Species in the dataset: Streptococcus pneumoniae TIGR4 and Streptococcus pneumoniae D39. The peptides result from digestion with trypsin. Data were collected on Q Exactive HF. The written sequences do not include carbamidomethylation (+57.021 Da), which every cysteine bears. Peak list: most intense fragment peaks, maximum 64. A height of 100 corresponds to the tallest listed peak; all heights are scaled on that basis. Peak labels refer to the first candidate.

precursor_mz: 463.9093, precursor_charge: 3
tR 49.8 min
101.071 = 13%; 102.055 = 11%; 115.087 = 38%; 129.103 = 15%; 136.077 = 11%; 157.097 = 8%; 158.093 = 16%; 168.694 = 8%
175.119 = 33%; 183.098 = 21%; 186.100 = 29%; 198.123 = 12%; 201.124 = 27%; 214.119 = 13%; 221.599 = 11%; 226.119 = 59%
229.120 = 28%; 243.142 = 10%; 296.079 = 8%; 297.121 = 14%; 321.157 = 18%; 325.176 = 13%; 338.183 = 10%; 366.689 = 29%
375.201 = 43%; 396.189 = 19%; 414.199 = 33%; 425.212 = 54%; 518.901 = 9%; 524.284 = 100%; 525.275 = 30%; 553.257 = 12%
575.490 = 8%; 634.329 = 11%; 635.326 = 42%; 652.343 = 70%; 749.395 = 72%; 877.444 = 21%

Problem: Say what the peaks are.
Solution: immonium Q (101.07), immonium E (102.06), int(VG-CO) (129.10), immonium Y (136.08), int(VG) (157.10), y1-NH3 (158.09), y1 (175.12), int(PQ-CO) (198.12), a2 (201.12), int(NV) (214.12), int(PQ) (226.12), b2 (229.12), y2-NH3 (321.16), y2 (338.18), y6-NH3++ (366.69), y6++ (375.20), b4-H2O (396.19), b4 (414.20), y3 (425.21), y4 (524.28), b6-NH3 (553.26), y5-H2O (634.33), y5 (652.34), y6 (749.40)

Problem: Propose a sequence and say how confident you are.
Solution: VEANVGAPQVSYR (prob. 99%)

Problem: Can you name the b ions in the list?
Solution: b2 and b4.

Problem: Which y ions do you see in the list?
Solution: y1, y2, y3, y4, y5 and y6.

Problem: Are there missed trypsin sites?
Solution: No, none.